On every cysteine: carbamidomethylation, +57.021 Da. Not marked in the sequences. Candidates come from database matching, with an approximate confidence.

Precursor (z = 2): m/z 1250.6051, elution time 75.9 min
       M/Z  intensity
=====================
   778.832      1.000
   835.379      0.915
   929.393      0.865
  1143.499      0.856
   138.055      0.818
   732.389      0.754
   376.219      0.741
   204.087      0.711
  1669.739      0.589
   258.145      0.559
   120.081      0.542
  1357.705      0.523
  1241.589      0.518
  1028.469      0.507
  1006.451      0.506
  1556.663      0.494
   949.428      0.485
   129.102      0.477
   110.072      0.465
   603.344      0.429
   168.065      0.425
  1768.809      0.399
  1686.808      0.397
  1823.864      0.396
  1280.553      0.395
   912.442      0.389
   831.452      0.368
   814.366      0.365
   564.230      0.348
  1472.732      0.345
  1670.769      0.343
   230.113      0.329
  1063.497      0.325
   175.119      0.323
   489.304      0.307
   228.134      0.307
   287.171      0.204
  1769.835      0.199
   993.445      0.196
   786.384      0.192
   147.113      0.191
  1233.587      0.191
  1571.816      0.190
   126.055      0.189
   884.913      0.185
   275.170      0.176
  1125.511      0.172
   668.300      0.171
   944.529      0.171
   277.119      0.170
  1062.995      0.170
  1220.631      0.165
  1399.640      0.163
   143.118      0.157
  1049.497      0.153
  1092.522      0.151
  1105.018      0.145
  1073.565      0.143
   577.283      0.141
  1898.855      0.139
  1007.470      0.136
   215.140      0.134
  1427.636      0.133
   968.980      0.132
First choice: ASFEELHDVDHFEIVENLTQK
Estimated probability: 99%
Modified residues: none
Formula: C111H166N28O38
Mass error: +1.5 ppm
Matched intensity: 78%
Bonds covered: 16 of 20
Taxon: Homo sapiens
Marked peaks: H immonium at 110.072, F immonium at 120.081, y1-H2O at 129.102, y1 at 147.113, internal LT at 215.140, internal NL at 228.134, internal TQ at 230.113, y2-NH3 at 258.145, y2 at 275.170, internal FE at 277.119, y3 at 376.219, y4 at 489.304, b5 at 564.230, y5 at 603.344, y6 at 732.389, b13^2+ at 778.832, b7 at 814.366, y7 at 831.452, b14^2+ at 835.379, b15^2+ at 884.913, y15^2+ at 912.442, b8 at 929.393, y8 at 944.529, b16^2+ at 949.428, y16^2+ at 968.980, b17^2+ at 1006.451, b9 at 1028.469, b18^2+ at 1062.995, b18^2+ M+1 at 1063.497, y9 at 1073.565, b19-NH3^2+ at 1105.018, b10 at 1143.499, y10 at 1220.631, precursor-H2O^2+ at 1241.589, b11 at 1280.553, y11 at 1357.705, b12 at 1427.636, y12 at 1472.732, b13 at 1556.663, y13 at 1571.816, b14 at 1669.739, y14 at 1686.808, b15 at 1768.809, y15 at 1823.864

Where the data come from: The sample derives from Homo sapiens. Digestion: trypsin. Fragmented by HCD.